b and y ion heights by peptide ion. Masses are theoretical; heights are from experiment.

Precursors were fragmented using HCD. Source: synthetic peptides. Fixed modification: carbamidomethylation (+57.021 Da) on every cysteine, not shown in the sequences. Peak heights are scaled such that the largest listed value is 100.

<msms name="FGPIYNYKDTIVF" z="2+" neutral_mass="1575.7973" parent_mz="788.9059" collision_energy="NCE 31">
<productMz>265.155 166.086 1312.657 1199.573 302.150 999.515 600.290 1162.578 415.234 578.297 855.404 692.340 722.408 1098.526 205.097 983.499 686.861</productMz>
<intensity>100.0 60.0 49.0 43.0 40.0 24.0 22.0 21.0 20.0 16.0 16.0 13.0 13.0 13.0 10.0 10.0 7.0</intensity>
<ion>"y2" "y1" "b11" "b10" "b3" "y8" "b10++" "y9" "b4" "b5" "b7" "b6" "y6" "b9" "b2" "b8" "y11++"</ion>
</msms>

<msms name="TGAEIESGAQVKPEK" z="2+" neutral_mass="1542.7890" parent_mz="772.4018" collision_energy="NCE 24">
<productMz>373.208 1072.563 943.521 359.156 1043.500 501.303 1185.647 472.240 856.489 1171.595 657.849 693.367 601.283 944.432 230.114 593.327 721.878 728.430 816.373 600.372 688.315 799.467 147.113 1397.691 159.076 1314.690 276.155 536.785 699.349 745.336</productMz>
<intensity>100.0 76.0 56.0 52.0 40.0 34.0 32.0 30.0 30.0 26.0 25.0 21.0 19.0 17.0 15.0 13.0 11.0 10.0 10.0 9.0 8.0 8.0 7.0 7.0 6.0 4.0 3.0 2.0 2.0 2.0</intensity>
<ion>"y3" "y10" "y9" "b4" "b11" "y4" "y11" "b5" "y8" "b12" "y12++" "y13++" "b6" "b10" "b3" "y11++" "y14++" "y6" "b9" "y5" "b7" "y7" "y1" "b14" "b2" "y12" "y2" "y10++" "b14++" "b8"</ion>
</msms>

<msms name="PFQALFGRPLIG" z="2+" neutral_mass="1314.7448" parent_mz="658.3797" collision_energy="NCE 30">
<productMz>759.451 943.572 872.535 1071.631 373.187 245.128 444.224 612.383 1218.699 557.308 564.322 399.260 189.123 917.499 1127.636</productMz>
<intensity>100.0 82.0 81.0 79.0 67.0 58.0 56.0 48.0 20.0 18.0 17.0 13.0 12.0 10.0 7.0</intensity>
<ion>"y7" "y9" "y8" "y10" "b3" "b2" "b4" "y6" "y11" "b5" "b10++" "y4" "y2" "b8" "b10"</ion>
</msms>

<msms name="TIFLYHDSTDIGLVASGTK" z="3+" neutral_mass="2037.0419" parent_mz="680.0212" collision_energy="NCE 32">
<productMz>912.462 732.425 215.139 700.854 463.251 562.320 392.214 782.386 1263.643 1193.547 845.509 1148.616 305.182 838.928 675.404 960.536 147.113 362.207 1363.653 248.160 1061.584 1400.702 890.441 632.325 475.292 1563.765 423.258 775.414 969.004 977.473 1306.631</productMz>
<intensity>100.0 88.0 71.0 65.0 54.0 54.0 39.0 37.0 33.0 26.0 22.0 18.0 16.0 16.0 15.0 13.0 11.0 11.0 10.0 9.0 9.0 8.0 6.0 4.0 3.0 3.0 2.0 2.0 2.0 2.0 2.0</intensity>
<ion>"y17++" "y8" "b2" "y14++" "y5" "y6" "y4" "y15++" "y13" "b10" "y9" "y12" "y3" "y16++" "y7" "y10" "y1" "b3" "b12" "y2" "y11" "y14" "b7" "y13++" "b4" "y15" "y9++" "b6" "y18++" "b8" "b11"</ion>
</msms>

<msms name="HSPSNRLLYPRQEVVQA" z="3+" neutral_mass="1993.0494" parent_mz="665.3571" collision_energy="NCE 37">
<productMz>885.487 225.098 929.003 789.910 839.445 888.979 218.114 926.505 1202.653 1089.569 1315.737 317.182 340.167 534.783 661.360 836.960 905.495 396.709 736.423 1068.558</productMz>
<intensity>100.0 77.0 48.0 23.0 17.0 9.0 8.0 8.0 4.0 3.0 3.0 2.0 2.0 2.0 2.0 2.0 2.0 1.0 1.0 1.0</intensity>
<ion>"y15++" "b2" "y16++" "b13++" "b14++" "b15++" "y2" "y8" "y10" "y9" "y11" "y3" "b6++" "b9++" "b11++" "y14++" "b8" "b7++" "y12++" "b9"</ion>
</msms>

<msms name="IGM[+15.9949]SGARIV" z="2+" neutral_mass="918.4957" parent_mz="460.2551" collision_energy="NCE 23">
<productMz>806.419 602.362 375.202 515.330 401.716 749.397 318.148 403.713 171.113 458.309 405.180 689.340 387.271 345.174 118.086 231.170 462.202 802.424</productMz>
<intensity>100.0 92.0 68.0 40.0 27.0 25.0 23.0 18.0 14.0 13.0 12.0 9.0 8.0 7.0 6.0 5.0 3.0 3.0</intensity>
<ion>"y8" "y6" "y7++" "y5" "b8++" "y7" "b3" "y8++" "b2" "y4" "b4" "b7" "y3" "b7++" "y1" "y2" "b5" "b8"</ion>
</msms>

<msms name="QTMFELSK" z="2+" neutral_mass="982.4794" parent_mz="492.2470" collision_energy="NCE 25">
<productMz>623.340 476.271 754.380 234.145 347.229 377.694 147.113 855.428 230.114 312.174 837.381 361.154 428.218</productMz>
<intensity>100.0 65.0 59.0 43.0 39.0 25.0 17.0 15.0 13.0 5.0 4.0 1.0 1.0</intensity>
<ion>"y5" "y4" "y6" "y2" "y3" "y6++" "y1" "y7" "b2" "y5++" "b7" "b3" "y7++"</ion>
</msms>

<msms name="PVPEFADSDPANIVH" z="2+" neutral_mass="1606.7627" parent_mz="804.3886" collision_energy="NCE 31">
<productMz>156.077 706.328 650.362 1185.553 255.145 197.128 1411.649 1038.485 967.448 852.421 368.229 765.389 1314.596 482.272 958.415 1240.548 423.224 755.862 756.356 553.309 570.292 593.280 641.329 1126.505 1452.701 294.181</productMz>
<intensity>100.0 90.0 78.0 35.0 34.0 29.0 28.0 27.0 24.0 21.0 13.0 10.0 8.0 7.0 6.0 5.0 4.0 4.0 4.0 3.0 3.0 3.0 3.0 2.0 2.0 1.0</intensity>
<ion>"y1" "y13++" "y6" "y11" "y2" "b2" "y13" "y10" "y9" "y8" "y3" "y7" "y12" "y4" "b9" "b12" "b4" "y14++" "b7" "y5" "b5" "y11++" "b6" "b11" "b14" "b3"</ion>
</msms>

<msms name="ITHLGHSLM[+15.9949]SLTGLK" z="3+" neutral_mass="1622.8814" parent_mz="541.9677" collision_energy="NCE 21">
<productMz>705.382 636.853 755.906 580.311 215.139 430.243 765.417 352.198 147.113 483.270 373.701 503.761 618.382 682.853 465.282 659.362 330.185 383.212 547.277 739.395 965.534 439.754 878.502</productMz>
<intensity>100.0 45.7 42.9 37.1 25.7 22.9 22.9 17.1 14.3 14.3 11.4 11.4 11.4 11.4 8.6 8.6 5.7 5.7 5.7 5.7 5.7 2.9 2.9</intensity>
<ion>"y13++" "y12++" "y14++" "y11++" "b2" "b8++" "y7" "b3" "y1" "y9++" "b7++" "b9++" "y6" "b13++" "b4" "b6" "b6++" "y7++" "b10++" "b14++" "y9" "y8++" "y8"</ion>
</msms>

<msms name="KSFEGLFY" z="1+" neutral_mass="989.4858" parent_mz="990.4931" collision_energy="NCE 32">
<productMz>662.351 809.419 492.245 329.150 549.267 363.203 216.134 182.081</productMz>
<intensity>100.0 55.0 33.0 26.0 23.0 14.0 9.0 3.0</intensity>
<ion>"b6" "b7" "b4" "y2" "b5" "b3" "b2" "y1"</ion>
</msms>

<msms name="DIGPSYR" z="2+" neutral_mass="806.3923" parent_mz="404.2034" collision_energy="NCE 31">
<productMz>579.289 522.267 261.637 425.214 229.118 175.119 290.148 338.182 286.140</productMz>
<intensity>100.0 14.0 9.0 9.0 8.0 5.0 2.0 2.0 1.0</intensity>
<ion>"y5" "y4" "y4++" "y3" "b2" "y1" "y5++" "y2" "b3"</ion>
</msms>

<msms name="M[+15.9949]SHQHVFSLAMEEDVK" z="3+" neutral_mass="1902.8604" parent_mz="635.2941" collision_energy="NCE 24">
<productMz>821.371 368.663 485.714 577.774 750.334 442.198 637.251 1021.487 829.851 1168.555 246.181 542.256 619.293 736.320 934.455 319.129 707.816 147.113 490.251 643.294 835.404 375.671 584.781 772.337 879.385 883.388 970.420</productMz>
<intensity>100.0 82.4 82.4 82.4 76.5 70.6 58.8 58.8 52.9 47.1 41.2 41.2 29.4 29.4 29.4 23.5 17.7 11.8 11.8 11.8 11.8 5.9 5.9 5.9 5.9 5.9 5.9</intensity>
<ion>"y7" "b6++" "b8++" "b10++" "y6" "b7++" "b5" "y9" "b14++" "y10" "y2" "b9++" "y5" "b6" "y8" "b5++" "b12++" "y1" "y4" "b11++" "y14++" "y6++" "y10++" "b13++" "b15++" "b7" "b8"</ion>
</msms>

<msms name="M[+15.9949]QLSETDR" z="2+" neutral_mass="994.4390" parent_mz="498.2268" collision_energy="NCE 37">
<productMz>607.268 720.352 175.119 391.194 276.101 848.411 520.236 389.185 290.146</productMz>
<intensity>100.0 69.0 56.0 28.0 23.0 18.0 17.0 11.0 9.0</intensity>
<ion>"y5" "y6" "y1" "y3" "b2" "y7" "y4" "b3" "y2"</ion>
</msms>